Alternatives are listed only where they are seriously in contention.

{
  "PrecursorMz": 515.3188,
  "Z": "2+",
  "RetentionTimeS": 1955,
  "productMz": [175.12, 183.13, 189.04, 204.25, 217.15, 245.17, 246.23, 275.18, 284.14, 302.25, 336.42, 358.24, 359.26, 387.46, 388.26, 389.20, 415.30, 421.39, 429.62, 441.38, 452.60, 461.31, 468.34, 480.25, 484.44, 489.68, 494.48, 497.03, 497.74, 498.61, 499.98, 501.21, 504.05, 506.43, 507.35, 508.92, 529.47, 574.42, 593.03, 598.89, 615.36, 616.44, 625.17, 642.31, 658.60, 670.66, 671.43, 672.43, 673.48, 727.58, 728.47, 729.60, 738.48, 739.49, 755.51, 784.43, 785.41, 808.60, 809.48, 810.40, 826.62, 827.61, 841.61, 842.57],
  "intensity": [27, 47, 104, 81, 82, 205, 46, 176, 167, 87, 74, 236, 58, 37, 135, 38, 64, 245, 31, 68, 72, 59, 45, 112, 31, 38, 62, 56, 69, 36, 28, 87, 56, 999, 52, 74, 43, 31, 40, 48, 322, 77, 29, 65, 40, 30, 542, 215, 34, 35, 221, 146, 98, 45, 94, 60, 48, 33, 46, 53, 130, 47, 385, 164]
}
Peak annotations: 204.25 = y2+ +GK, 275.18 = y3+ +A, 388.26 = y4+ +I, 501.21 = y5+ +L, 615.36 = y6+ +N, 728.47 = y7+ +L, 841.61 = y8+ +L, 421.39 = y8++, 189.04 = b2+ +ST, 302.25 = b3+ +L, 415.30 = b4+ +L, 529.47 = b5+ +N, 642.31 = b6+ +L, 755.51 = b7+ +I, 826.62 = b8+ +A, 284.14 = b3-H2O+, 738.48 = b7-NH3+, 808.60 = b8-H2O+, 809.48 = b8-NH3+, 506.43 = prec-H2O++, 389.20 = y4+ isotope, 616.44 = y6+ isotope, 739.49 = b7-NH3+ isotope, 827.61 = b8+ isotope, 842.57 = y8+ isotope
Call: STLLNLIAGK
Estimated confidence: 99%
Alternative assignments: none
Modifications: none
Chemical formula: C46H84N12O14
Error: +0.1 ppm
Share of listed intensity explained: 56%
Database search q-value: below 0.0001
Measured neutral mass: 1028.623 Da
Residues the ladder does not order: S1-T2, G9-K10

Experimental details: organism=Eubacterium limosum. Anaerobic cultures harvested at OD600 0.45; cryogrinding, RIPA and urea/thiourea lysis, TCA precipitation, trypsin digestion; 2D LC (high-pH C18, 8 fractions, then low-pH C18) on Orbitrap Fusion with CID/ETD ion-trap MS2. The sample: strain: ATCC 8486; material: cells; medium: defined medium with 50 mM proline betaine; treatment: growth substrate proline betaine. Proteins were cut into peptides with trypsin. Recorded on Orbitrap Fusion. Fragment m/z values are accurate only to about 0.5.